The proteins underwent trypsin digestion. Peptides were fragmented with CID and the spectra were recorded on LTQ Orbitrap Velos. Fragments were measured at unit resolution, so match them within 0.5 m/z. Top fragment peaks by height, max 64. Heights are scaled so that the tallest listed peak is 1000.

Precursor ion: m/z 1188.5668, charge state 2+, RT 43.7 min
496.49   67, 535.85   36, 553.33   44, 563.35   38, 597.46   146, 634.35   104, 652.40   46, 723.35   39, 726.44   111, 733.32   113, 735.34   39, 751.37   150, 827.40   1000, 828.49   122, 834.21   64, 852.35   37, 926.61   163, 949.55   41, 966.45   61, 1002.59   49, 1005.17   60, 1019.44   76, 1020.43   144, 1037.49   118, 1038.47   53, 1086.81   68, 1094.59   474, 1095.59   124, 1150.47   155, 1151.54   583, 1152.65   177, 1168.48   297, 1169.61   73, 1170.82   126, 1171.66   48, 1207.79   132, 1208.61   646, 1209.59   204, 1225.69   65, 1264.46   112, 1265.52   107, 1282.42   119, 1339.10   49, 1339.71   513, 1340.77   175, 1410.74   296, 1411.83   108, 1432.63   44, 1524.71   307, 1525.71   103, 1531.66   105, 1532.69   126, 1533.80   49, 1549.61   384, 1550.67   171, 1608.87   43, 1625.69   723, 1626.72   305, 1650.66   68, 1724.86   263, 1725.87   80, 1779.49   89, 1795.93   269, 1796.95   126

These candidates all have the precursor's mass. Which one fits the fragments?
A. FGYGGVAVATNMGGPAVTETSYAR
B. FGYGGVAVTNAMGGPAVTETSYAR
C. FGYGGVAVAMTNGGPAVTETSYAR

The peptide is FGYGGVAVTNAMGGPAVTETSYAR (B). The b and y ion matches total 23 for A, 27 for B and 21 for C.

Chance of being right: 99%
Fragment matches: 496.49 y4; 553.33 a6; 563.35 b6-H2O; 597.46 y5; 634.35 b7-H2O; 652.40 b7; 723.35 a8; 726.44 y6; 733.32 b8-H2O; 751.37 b8; 827.40 y7; 828.49 y7 13C; 852.35 b9; 926.61 y8; 949.55 b10-NH3; 966.45 b10; 1005.17 y21++; 1019.44 b11-H2O; 1020.43 b11-NH3; 1037.49 b11; 1038.47 b11 13C; 1086.81 y22++; 1094.59 y10; 1095.59 y10 13C; 1150.47 b12-H2O; 1151.54 y11; 1152.65 y11 13C; 1168.48 b12; 1169.61 b12 13C; 1208.61 y12; 1209.59 y12 13C; 1225.69 b13; 1264.46 b14-H2O; 1265.52 b14-H2O 13C; 1282.42 b14; 1339.71 y13; 1340.77 y13 13C; 1410.74 y14; 1411.83 y14 13C; 1432.63 b16-H2O; 1524.71 y15; 1525.71 y15 13C; 1531.66 b17-H2O; 1532.69 b17-NH3; 1533.80 b17-NH3 13C; 1549.61 b17; 1550.67 b17 13C; 1608.87 y16-NH3; 1625.69 y16; 1626.72 y16 13C; 1650.66 b18; 1724.86 y17; 1725.87 y17 13C; 1795.93 y18; 1796.95 y18 13C